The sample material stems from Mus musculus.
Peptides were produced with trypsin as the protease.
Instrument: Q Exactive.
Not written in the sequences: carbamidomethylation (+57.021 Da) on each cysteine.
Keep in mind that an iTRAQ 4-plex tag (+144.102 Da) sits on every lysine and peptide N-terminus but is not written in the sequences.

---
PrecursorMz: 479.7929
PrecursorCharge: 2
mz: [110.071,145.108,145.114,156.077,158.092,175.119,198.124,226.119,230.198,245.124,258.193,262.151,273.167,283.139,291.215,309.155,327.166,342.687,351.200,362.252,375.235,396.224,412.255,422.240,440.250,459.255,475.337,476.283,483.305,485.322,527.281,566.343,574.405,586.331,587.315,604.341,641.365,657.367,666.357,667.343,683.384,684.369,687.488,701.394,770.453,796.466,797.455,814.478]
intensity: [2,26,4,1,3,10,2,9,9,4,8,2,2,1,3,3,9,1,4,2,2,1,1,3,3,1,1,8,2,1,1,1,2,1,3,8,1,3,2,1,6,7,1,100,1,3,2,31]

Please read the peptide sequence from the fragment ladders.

Neutral mass 957.571 Da (precursor m/z 479.7929, 2+).

y series from the C-terminal end, starting value H2O + H+ (19.018):
y1 175.119: +156.101 = R
y2 262.151: +87.032 = S
y3 375.235: +113.084 = L/I
y4 476.283: +101.048 = T
y5 604.341: +128.058 = Q
y6 701.394: +97.053 = P
From the end of the y ladder to the whole peptide (MH+): 257.18 = L/I with the terminal +144.10

The b ladder begins at 1.007 (a proton) and is read from the N-terminus:
b1 258.193: +257.186 = L/I with the terminal +144.10
b3 483.305: +225.112 = possibly P + Q (order not shown)

Calculated mass 957.573 Da; matched peptide LPQTLSR. The mass differences alone cannot distinguish L from I.

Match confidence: almost certain, 99%
Interpreted peaks: {"y1": 175.12, "y2": 262.15, "y3": 375.24, "y4": 476.28, "y5": 604.34, "y6": 701.39, "y6^2+": 351.20, "b1": 258.19, "b3": 483.31, "y1-NH3": 158.09, "y2-NH3": 245.12, "y4-NH3": 459.26, "y5-H2O": 586.33, "y5-NH3": 587.32, "y6-H2O": 683.38, "y6-NH3": 684.37, "y6-NH3^2+": 342.69, "b4-H2O": 566.34, "a1": 230.20, "internal PQ-CO": 198.12, "internal PQ": 226.12, "internal PQT-H2O": 309.16, "internal PQT": 327.17, "internal PQTL": 440.25, "internal PQTLS": 527.28, "cleaved tag": 145.11}